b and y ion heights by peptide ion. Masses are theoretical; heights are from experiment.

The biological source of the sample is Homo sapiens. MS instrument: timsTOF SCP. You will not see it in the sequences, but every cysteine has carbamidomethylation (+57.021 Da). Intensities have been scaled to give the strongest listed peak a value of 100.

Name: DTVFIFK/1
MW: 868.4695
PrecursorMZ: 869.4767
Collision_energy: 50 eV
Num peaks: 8
294.1812 45 y2
316.1503 64 b3
407.2653 69 y3
463.2187 100 b4
554.3337 87 y4
576.3028 45 b5
653.4021 55 y5
754.4498 49 y6

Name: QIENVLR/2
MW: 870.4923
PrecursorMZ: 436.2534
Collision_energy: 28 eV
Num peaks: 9
288.2030 29 y2
371.1925 16 b3
387.2714 53 y3
485.2354 27 b4
501.3144 51 y4
584.3038 41 b5
630.3569 100 y5
697.3879 3 b6
743.4410 26 y6

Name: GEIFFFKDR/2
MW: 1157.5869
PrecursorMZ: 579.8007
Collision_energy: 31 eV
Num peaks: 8
290.1459 81 y2
418.2408 51 y3
447.2238 80 b4
565.3093 47 y4
594.2922 50 b5
712.3777 100 y5
972.5302 36 y7
984.4825 19 b8

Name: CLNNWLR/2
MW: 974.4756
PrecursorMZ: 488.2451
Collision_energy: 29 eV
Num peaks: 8
274.1220 52 b2
288.2030 55 y2
388.1649 40 b3
474.2823 82 y3
502.2079 55 b4
588.3253 39 y4
702.3682 100 y5
815.4523 23 y6

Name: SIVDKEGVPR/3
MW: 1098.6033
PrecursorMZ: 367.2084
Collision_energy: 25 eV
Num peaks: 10
272.1717 39 y2
343.2032 22 y6^2
365.1925 47 b7^2
400.7167 54 y7^2
428.2616 69 y4
450.2509 41 y8^2
557.3042 100 y5
685.3992 26 y6
800.4261 36 y7
899.4945 34 y8

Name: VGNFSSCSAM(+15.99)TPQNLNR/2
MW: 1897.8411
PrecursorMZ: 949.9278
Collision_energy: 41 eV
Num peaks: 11
289.1619 57 y2
402.2459 84 y3
418.2085 92 b4
505.2405 100 b5
516.2889 89 y4
741.4002 63 y6
752.3032 95 b7
842.4479 56 y7
989.4833 77 y8
1057.4077 52 b10
1158.4554 30 b11

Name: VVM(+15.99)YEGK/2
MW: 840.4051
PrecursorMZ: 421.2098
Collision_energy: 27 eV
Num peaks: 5
204.1343 63 y2
333.1768 34 y3
496.2402 100 y4
643.2756 100 y5
742.3440 80 y6